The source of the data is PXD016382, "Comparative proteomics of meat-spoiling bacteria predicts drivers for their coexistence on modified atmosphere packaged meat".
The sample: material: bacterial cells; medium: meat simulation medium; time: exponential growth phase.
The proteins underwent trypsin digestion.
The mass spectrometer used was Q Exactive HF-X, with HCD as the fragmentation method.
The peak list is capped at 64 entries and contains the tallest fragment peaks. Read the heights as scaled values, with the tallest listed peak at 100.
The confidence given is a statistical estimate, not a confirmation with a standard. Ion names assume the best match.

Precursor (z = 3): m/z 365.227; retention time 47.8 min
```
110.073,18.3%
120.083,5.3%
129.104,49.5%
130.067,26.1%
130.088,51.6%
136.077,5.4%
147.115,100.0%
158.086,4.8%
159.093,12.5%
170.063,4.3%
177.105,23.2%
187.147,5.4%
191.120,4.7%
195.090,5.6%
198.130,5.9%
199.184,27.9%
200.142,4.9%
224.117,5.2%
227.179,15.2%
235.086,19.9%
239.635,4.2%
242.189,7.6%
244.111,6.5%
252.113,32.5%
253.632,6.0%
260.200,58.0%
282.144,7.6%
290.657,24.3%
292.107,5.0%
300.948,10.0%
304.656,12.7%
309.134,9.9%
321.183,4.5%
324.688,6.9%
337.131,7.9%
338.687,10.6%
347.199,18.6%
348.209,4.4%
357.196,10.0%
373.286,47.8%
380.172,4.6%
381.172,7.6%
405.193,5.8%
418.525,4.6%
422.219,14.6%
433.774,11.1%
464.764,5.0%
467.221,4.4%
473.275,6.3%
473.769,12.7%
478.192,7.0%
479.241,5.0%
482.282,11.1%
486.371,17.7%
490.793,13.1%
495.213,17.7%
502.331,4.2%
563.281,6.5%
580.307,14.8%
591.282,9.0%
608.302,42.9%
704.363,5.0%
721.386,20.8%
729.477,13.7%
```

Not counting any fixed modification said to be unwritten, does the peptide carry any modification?
None to report.

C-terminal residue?
Lysine, written K.

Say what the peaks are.
147.115 [y1 +K] | 260.200 [y2 +L] | 373.286 [y3 +L] | 187.147 [y3++] | 486.371 [y4 +I] | 729.477 [y6 +GW] | 433.774 [y7++ +H] | 490.793 [y8++ +N] | 422.219 [b4] | 608.302 [b5 +W] | 304.656 [b5++] | 721.386 [b6 +I] | 129.104 [y1-H2O] | 130.088 [y1-NH3] | 242.189 [y2-H2O] | 482.282 [y8-NH3++] | 405.193 [b4-NH3] | 591.282 [b5-NH3] | 704.363 [b6-NH3] | 200.142 [a2] | 580.307 [a5] | 195.090 [internal HG] | 199.184 [internal IL-CO] | 224.117 [internal NH-CO] | 227.179 [internal IL] | 244.111 [internal GW] | 252.113 [internal NH] | 309.134 [internal NHG] | 357.196 [internal GWI] | 381.172 [internal HGW] | 495.213 [internal NHGW] | 110.073 [imm. H] | 159.093 [imm. W]

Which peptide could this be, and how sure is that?
LNHGWILLK - 0.99

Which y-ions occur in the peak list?
y1, y2, y3, y4, y6, y7 and y8.

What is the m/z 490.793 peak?
m/z 490.793 is labelled y8++, which refers to the last 8 residues (NHGWILLK), charge 2+.

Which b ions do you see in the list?
b4, b5 and b6.

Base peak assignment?
You are looking at y1 at m/z 147.115, which corresponds to the last residue (K), charge 1+.